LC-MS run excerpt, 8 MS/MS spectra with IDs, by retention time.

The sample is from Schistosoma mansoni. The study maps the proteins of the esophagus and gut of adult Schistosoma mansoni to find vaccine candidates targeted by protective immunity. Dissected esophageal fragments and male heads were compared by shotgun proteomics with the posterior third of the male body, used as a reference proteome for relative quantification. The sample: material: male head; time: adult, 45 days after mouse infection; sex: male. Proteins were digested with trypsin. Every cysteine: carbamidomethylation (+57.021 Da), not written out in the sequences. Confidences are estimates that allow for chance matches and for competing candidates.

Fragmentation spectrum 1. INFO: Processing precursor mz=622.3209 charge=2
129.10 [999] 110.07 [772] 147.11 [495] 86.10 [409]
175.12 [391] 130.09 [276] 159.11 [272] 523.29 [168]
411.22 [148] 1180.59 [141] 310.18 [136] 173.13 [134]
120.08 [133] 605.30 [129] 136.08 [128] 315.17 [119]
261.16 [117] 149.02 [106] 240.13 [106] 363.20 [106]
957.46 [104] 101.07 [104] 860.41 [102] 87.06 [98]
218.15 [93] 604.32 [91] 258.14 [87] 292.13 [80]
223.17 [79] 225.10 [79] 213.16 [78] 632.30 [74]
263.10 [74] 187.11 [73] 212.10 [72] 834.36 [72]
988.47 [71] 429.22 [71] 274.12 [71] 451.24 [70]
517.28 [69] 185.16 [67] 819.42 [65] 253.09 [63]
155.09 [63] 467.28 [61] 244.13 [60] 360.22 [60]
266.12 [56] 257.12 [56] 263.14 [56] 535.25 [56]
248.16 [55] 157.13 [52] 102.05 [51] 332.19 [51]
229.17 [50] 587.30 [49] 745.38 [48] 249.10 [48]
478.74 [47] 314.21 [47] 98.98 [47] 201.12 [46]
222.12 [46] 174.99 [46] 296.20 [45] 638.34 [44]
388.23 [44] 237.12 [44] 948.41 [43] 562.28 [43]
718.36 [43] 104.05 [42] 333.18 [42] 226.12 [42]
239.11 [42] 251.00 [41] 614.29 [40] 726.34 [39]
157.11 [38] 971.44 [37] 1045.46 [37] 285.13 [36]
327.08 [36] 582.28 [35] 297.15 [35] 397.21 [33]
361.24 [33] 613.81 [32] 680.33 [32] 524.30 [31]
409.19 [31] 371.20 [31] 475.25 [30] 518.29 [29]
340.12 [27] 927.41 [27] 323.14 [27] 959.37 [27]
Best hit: ISSHDSVSNVAK
Confidence: probable
Could also be: none found
Modified residues: none
Interpreted peaks: 147.11 y1; 218.15 y2; 518.29 y5; 819.42 y8; 478.74 y9^2; 201.12 b2; 726.34 b7; 927.41 b9; 129.10 y1-H2O; 130.09 y1-NH3; 173.13 a2; 613.81 parent-NH3^2; 340.12 internal-SHD; 86.10 imm(L/I); 87.06 imm(N); 110.07 imm(H)

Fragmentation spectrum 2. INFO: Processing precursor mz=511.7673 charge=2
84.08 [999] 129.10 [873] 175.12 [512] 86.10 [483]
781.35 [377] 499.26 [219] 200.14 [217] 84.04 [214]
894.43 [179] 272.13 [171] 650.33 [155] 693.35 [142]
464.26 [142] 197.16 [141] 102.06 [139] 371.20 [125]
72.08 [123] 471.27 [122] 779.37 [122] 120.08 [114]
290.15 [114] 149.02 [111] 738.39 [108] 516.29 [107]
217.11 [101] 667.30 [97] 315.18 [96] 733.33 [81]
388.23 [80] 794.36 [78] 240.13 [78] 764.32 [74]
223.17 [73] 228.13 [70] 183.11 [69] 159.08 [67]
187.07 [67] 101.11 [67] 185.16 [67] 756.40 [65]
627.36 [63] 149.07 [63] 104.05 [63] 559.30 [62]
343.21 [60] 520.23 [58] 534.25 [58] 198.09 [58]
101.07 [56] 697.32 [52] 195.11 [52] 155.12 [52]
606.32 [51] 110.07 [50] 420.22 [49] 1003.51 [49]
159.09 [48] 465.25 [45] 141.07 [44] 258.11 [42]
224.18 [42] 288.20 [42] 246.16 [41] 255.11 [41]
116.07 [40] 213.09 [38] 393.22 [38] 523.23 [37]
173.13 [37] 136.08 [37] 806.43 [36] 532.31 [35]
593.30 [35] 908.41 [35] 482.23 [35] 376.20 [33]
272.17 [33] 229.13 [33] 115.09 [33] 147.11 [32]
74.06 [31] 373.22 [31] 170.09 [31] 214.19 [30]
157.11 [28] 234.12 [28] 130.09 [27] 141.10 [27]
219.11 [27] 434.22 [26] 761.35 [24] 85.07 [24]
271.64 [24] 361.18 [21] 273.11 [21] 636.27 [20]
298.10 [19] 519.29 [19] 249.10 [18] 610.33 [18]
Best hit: KINFTEDR
Confidence: confident
Could also be: none found
Modified residues: none
Species: Schistosoma mansoni
Interpreted peaks: 175.12 y1; 290.15 y2; 520.23 y4; 667.30 y5; 781.35 y6; 894.43 y7; 157.11 y1-H2O; 272.13 y2-H2O; 764.32 y6-NH3; 224.18 b2-H2O; 101.11 a1; 214.19 a2; 74.06 imm(T); 84.04 imm(E-H2O); 84.08 imm(K-NH3); 86.10 imm(L/I); 102.06 imm(E); 120.08 imm(F)

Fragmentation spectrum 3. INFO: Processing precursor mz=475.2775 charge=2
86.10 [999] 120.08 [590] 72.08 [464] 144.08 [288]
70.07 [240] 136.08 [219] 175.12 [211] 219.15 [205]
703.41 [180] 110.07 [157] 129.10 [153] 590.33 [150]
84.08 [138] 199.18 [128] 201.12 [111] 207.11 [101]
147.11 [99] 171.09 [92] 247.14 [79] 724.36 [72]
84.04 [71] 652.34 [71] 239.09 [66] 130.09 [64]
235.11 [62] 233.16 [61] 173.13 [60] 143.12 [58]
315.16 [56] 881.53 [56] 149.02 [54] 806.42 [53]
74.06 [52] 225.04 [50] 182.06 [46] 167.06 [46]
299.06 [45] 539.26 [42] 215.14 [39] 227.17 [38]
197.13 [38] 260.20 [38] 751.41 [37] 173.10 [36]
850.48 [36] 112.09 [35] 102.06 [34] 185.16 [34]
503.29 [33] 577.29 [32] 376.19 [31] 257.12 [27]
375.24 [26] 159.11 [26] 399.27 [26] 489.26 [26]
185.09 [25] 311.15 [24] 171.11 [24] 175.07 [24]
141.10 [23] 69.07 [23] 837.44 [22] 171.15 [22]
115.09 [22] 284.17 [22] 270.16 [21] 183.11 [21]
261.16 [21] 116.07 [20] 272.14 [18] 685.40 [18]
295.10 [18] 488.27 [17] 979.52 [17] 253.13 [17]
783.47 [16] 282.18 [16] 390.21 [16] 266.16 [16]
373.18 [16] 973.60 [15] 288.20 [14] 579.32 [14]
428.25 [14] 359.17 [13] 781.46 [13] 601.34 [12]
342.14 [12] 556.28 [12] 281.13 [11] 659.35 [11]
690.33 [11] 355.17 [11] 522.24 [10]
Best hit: VFLSLQSR
Confidence: confident
Could also be: none found
Modified residues: none
Species: Schistosoma mansoni
Interpreted peaks: 175.12 y1; 390.21 y3; 503.29 y4; 590.33 y5; 703.41 y6; 850.48 y7; 247.14 b2; 373.18 y3-NH3; 685.40 y6-H2O; 219.15 a2; 173.13 internal-LS-CO; 183.11 internal-LS-H2O; 201.12 internal-LS; 233.16 internal-FL-CO; 261.16 internal-FL; 72.08 imm(V); 84.04 imm(Q-NH3); 86.10 imm(L/I); 112.09 imm(R-NH3); 120.08 imm(F)

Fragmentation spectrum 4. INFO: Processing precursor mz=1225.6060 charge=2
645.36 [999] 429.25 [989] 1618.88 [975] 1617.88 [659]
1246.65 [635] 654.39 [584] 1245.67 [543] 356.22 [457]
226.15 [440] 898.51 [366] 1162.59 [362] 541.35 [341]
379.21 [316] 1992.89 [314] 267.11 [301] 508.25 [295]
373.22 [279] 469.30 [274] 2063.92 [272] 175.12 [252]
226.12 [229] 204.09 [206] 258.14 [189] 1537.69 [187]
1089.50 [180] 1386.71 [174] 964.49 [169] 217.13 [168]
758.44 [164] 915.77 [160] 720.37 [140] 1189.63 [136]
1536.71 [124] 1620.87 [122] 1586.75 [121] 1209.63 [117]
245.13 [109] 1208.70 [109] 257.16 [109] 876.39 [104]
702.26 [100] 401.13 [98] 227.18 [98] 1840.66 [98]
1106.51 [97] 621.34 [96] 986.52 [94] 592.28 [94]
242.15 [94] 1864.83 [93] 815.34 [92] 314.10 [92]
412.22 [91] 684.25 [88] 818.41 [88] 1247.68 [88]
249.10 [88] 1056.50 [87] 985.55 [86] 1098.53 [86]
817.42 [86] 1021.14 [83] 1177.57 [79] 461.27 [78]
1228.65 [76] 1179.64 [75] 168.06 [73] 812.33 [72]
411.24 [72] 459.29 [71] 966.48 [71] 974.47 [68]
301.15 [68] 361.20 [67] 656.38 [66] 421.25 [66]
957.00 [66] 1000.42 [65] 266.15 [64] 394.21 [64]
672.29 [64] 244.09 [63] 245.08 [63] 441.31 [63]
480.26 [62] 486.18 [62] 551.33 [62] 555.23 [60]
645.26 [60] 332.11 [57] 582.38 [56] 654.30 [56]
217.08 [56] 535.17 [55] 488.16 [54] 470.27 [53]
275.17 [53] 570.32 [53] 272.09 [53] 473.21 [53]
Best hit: VDSSDESIPFKPYSPFPKPQGK
Confidence: probable
Could also be: none found
Modified residues: none
Species: Schistosoma mansoni
Interpreted peaks: 429.25 y4; 654.39 y6; 898.51 y8; 985.55 y9; 1245.67 y11; 1617.88 y14; 411.24 y4-H2O; 412.22 y4-NH3; 1228.65 y11-NH3; 486.18 b5-H2O; 702.26 b7-H2O; 815.34 b8-H2O; 314.10 internal-SDE-H2O; 332.11 internal-SDE; 373.22 internal-PFK; 592.28 internal-PYSPF; 720.37 internal-PFKPYS; 1618.88 y14 13C

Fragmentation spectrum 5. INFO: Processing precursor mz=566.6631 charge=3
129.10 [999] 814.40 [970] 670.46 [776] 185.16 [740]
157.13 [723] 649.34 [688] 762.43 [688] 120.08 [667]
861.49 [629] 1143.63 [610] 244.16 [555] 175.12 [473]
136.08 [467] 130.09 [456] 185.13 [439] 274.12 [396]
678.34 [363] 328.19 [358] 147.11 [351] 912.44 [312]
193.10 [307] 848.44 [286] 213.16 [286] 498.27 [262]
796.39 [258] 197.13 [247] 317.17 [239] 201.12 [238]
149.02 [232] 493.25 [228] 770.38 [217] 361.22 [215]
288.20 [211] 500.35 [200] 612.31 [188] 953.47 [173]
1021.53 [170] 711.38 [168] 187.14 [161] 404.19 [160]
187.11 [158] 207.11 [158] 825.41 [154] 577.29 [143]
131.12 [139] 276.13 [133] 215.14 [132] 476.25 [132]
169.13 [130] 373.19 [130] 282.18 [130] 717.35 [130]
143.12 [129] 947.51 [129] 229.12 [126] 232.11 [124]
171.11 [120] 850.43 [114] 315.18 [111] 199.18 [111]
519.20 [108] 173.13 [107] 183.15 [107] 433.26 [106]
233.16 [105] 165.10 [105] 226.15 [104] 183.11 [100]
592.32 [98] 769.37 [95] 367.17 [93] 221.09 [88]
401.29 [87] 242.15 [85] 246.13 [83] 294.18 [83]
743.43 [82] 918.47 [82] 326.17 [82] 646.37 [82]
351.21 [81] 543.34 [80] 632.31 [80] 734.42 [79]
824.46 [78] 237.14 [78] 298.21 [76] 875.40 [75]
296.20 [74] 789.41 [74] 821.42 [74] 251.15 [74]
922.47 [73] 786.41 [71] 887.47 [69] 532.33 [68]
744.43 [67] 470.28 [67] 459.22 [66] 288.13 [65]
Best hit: VLDVKPVVHVNFGFK
Confidence: confident
Could also be: none found
Modified residues: none
Species: Schistosoma mansoni
Interpreted peaks: 147.11 y1; 294.18 y2; 351.21 y3; 498.27 y4; 612.31 y5; 711.38 y6; 848.44 y7; 947.51 y8; 1143.63 y10; 213.16 b2; 328.19 b3; 129.10 y1-H2O; 130.09 y1-NH3; 185.16 a2; 296.20 internal-PVV; 433.26 internal-PVVH; 532.33 internal-PVVHV; 646.37 internal-PVVHVN; 120.08 imm(F)

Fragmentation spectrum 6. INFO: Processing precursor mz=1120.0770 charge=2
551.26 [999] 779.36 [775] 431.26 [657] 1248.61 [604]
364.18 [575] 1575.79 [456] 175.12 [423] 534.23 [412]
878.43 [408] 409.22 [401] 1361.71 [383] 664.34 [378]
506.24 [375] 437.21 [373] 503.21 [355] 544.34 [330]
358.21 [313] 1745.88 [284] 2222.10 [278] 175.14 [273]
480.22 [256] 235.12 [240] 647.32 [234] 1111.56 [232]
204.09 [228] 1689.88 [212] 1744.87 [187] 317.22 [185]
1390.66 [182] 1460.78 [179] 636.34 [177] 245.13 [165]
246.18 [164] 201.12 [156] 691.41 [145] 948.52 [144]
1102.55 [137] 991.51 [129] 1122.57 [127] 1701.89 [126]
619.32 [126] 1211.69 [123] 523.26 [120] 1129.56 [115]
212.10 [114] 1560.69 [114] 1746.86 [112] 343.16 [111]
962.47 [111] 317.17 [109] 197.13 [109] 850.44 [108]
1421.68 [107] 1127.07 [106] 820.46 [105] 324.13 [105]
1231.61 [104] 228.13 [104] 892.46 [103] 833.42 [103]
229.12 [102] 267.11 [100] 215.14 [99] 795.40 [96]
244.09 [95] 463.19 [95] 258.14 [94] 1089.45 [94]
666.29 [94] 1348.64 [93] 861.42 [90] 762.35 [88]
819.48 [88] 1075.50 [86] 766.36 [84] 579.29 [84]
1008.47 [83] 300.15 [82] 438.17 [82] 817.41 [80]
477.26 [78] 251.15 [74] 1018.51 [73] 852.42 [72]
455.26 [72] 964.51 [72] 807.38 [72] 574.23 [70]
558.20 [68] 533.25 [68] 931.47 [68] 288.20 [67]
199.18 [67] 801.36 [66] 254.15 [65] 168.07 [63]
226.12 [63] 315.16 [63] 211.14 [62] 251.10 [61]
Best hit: THIGERSPIENADQLQRFK
Confidence: probable
Could also be: none found
Modified residues: none
Species: Schistosoma mansoni
Interpreted peaks: 691.41 y5; 819.48 y6; 1248.61 y10; 1361.71 y11; 1701.89 y14; 409.22 b4; 878.43 b8; 991.51 b9; 1231.61 y10-NH3; 861.42 b8-NH3; 1102.55 b10-H2O; 766.36 b14-NH3^2; 1111.56 parent-NH3^2

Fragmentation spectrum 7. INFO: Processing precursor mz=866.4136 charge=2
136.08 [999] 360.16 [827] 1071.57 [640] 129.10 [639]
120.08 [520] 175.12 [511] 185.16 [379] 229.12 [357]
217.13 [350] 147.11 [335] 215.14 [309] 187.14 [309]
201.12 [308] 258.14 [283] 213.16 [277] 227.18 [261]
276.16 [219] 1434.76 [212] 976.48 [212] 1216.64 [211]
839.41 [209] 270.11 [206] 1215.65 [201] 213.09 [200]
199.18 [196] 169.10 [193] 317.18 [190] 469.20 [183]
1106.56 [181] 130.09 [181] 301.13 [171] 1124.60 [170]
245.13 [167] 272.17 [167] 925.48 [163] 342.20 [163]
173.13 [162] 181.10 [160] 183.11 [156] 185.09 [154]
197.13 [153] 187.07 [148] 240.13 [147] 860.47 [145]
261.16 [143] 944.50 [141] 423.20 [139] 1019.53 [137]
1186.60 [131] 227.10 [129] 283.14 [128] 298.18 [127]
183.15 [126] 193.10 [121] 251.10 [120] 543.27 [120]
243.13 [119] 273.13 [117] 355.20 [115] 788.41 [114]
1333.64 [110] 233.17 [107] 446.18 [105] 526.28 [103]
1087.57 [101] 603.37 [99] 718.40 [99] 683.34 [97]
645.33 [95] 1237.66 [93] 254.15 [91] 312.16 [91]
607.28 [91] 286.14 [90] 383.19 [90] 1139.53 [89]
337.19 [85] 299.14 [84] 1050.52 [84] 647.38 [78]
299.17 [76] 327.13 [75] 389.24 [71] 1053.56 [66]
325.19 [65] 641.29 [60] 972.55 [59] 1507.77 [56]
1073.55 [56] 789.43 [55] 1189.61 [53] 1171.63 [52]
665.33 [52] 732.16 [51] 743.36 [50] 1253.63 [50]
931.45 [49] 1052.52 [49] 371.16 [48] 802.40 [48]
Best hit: DGEPFDPNAADTLIEK
Confidence: probable
Could also be: none found
Modified residues: none
Species: Schistosoma mansoni
Interpreted peaks: 147.11 y1; 276.16 y2; 389.24 y3; 603.37 y5; 718.40 y6; 789.43 y7; 860.47 y8; 1071.57 y10; 1186.60 y11; 129.10 y1-H2O; 130.09 y1-NH3; 258.14 y2-H2O; 1053.56 y10-H2O; 120.08 imm(F)

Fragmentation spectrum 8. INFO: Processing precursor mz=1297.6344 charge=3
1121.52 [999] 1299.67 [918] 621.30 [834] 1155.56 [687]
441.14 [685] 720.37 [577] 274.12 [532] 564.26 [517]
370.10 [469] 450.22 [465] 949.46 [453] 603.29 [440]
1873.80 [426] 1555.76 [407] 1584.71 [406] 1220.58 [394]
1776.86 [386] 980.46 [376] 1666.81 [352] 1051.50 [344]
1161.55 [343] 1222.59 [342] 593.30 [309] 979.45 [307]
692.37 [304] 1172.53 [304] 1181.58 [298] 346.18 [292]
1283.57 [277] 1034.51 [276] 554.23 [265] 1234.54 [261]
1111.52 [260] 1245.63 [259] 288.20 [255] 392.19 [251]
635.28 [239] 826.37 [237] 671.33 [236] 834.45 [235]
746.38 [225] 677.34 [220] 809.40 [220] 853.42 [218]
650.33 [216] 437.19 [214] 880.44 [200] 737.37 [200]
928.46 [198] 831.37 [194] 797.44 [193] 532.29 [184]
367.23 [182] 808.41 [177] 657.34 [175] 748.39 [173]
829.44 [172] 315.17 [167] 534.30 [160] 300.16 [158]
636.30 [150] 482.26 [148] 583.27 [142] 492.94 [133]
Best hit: ADLPSHVLNM[Oxidation]LDNFPPSLHPMSQLVAACAALNSESK
Confidence: probable
Could also be: none found
Modified residues: oxidation on M10
Species: Schistosoma mansoni
Interpreted peaks: 450.22 y4; 564.26 y5; 677.34 y6; 748.39 y7; 979.45 y9; 1121.52 y11; 1220.58 y12; 1776.86 y17; 300.16 b3; 621.30 b6; 720.37 b7; 603.29 b6-H2O; 593.30 a6; 692.37 a7; 315.17 internal-LNS; 532.29 internal-PPSLH; 534.30 internal-PSHVL